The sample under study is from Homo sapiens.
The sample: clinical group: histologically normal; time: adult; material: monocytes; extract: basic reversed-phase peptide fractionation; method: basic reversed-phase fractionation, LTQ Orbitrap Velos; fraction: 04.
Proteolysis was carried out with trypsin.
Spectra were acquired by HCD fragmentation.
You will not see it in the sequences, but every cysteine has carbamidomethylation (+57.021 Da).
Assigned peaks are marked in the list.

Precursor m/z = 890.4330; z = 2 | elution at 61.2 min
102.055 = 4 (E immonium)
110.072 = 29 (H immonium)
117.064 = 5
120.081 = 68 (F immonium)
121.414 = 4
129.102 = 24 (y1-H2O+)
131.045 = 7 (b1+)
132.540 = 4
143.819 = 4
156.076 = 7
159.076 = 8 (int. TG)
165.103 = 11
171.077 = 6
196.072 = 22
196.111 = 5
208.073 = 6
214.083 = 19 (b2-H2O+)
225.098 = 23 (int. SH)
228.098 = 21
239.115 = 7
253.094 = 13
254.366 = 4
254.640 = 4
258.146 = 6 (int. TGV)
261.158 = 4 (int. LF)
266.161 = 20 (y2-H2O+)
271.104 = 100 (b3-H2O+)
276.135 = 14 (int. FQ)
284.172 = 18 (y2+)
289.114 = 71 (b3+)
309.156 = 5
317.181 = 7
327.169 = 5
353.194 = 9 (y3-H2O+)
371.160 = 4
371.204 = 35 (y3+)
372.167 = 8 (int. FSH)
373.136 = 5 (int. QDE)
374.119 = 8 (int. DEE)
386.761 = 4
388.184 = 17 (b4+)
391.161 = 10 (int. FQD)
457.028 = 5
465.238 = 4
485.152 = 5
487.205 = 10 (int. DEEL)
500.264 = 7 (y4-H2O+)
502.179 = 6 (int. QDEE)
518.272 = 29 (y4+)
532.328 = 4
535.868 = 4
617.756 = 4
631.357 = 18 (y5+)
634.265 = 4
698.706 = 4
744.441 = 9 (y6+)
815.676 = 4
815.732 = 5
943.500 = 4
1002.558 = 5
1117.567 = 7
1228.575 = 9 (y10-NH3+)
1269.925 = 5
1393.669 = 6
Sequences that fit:
  [+43.0058]-STGVFQDEELLFSHK - 99%
PTMs: carbamylation on the N-terminus
Share of listed intensity explained: 73%
Cleavages seen: 8 of 14
Precursor neutral mass: 1778.851 Da